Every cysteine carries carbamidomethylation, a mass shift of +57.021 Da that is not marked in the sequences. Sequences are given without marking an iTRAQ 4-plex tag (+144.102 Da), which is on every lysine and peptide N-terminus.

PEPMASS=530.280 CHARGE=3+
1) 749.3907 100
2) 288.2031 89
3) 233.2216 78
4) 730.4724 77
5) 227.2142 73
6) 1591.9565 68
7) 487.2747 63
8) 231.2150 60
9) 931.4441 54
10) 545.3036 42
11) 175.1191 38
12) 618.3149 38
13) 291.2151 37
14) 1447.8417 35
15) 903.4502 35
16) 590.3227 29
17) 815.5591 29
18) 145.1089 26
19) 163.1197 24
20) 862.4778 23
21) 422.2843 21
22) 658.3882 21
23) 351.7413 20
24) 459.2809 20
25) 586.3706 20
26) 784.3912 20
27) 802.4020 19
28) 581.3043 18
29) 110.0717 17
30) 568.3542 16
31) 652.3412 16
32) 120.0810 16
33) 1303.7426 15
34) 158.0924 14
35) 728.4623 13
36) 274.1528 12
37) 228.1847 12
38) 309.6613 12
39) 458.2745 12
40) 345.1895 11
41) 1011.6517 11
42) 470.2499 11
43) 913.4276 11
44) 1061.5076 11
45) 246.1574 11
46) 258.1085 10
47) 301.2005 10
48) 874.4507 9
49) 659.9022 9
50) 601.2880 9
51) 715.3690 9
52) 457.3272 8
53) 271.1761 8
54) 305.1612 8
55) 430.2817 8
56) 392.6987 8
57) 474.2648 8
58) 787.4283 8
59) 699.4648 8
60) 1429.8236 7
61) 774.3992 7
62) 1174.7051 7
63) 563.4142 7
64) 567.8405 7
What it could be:
#1 RGEMPSEIAADLR (very high, 99%)
Chemical formula: C63[13C]3H113N20[15N]O22S; Theoretical neutral mass: 1587.8161 Da; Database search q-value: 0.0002
Labelled peaks: 145.1089 is tag ion; 158.0924 is y(1)-NH3; 175.1191 is y(1); 258.1085 is internal AAD; 271.1761 is y(2)-NH3; 288.2031 is y(2); 309.6613 is b(4)++; 392.6987 is b(6)-H2O++; 459.2809 is a(3); 470.2499 is b(3)-NH3; 474.2648 is y(4); 487.2747 is b(3); 545.3036 is y(5); 590.3227 is a(4); 601.2880 is b(4)-NH3; 618.3149 is b(4); 658.3882 is y(6); 715.3690 is b(5); 784.3912 is b(6)-H2O; 787.4283 is y(7); 802.4020 is b(6); 903.4502 is a(7); 913.4276 is b(7)-H2O; 931.4441 is b(7)

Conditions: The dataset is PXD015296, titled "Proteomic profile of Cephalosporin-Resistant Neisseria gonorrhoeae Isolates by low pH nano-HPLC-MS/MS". Species: Neisseria gonorrhoeae. Sample details: material: cells; medium: GC agar; time: 20 h growth; extract: whole-cell lysate, tryptic peptides; itraq channels: reference strain ATCC 49226 (114) and three cephalosporin-resistant clinical isolates (115, 116, 117). The peptides come from proteins digested with trypsin. The mass spectrometer was Q Exactive.